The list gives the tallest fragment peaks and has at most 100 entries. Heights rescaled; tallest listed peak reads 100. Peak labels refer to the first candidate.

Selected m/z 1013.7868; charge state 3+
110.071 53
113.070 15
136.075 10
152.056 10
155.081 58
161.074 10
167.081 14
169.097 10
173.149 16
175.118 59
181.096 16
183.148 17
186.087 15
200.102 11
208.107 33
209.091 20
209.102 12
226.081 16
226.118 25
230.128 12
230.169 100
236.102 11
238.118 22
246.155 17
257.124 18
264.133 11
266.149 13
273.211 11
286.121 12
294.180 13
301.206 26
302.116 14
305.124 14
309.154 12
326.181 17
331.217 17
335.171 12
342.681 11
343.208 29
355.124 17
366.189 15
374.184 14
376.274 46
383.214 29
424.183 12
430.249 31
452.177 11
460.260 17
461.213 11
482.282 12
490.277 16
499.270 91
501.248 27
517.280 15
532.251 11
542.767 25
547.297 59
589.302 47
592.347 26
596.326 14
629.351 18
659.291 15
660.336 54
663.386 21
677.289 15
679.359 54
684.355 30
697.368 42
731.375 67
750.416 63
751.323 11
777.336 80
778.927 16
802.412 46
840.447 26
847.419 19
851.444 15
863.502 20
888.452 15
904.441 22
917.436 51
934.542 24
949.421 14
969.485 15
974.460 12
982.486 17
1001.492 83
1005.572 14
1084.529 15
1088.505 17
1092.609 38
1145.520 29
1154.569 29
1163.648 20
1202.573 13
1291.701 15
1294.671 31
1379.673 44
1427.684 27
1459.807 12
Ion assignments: imm(H) 110.07 | imm(Y) 136.08 | y1 175.12 | cleaved tag 230.17 | y2 246.16 | y3-NH3 326.18 | b1 331.22 | y6++ 342.68 | y3 343.21 | b2 460.26 | y4 490.28 | y9++ 501.25 | y10-H3PO4++ 542.77 | y5 547.30 | b3 589.30 | PGYHGF internal 659.29 | b4 660.34 | y6 684.36 | b5 731.38 | b6 802.41 | y7 847.42 | y8 904.44 | b7 917.44 | b8 974.46 | y9 1001.49 | y10-H3PO4 1084.53 | b10 1088.51 | b11 1145.52 | y12-H3PO4 1294.67
Possible identities:
1) (+229.16)-TEEAAADGGGGMQNEPLT(+79.97)PGYHGFPAR (confidence 99%)
Mods: a TMT 6/10/11-plex tag on the N-terminus and phosphorylation on T18
Elemental formula: C124[13C]4H193N35[15N]O46PS
Calculated monoisotopic mass: 3038.3433 Da
Measured neutral mass: 3038.339 Da

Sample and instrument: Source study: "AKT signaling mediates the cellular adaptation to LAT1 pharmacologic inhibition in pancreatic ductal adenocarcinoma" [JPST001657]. Source species: Homo sapiens. Digestion: trypsin. Spectra were acquired on Q Exactive.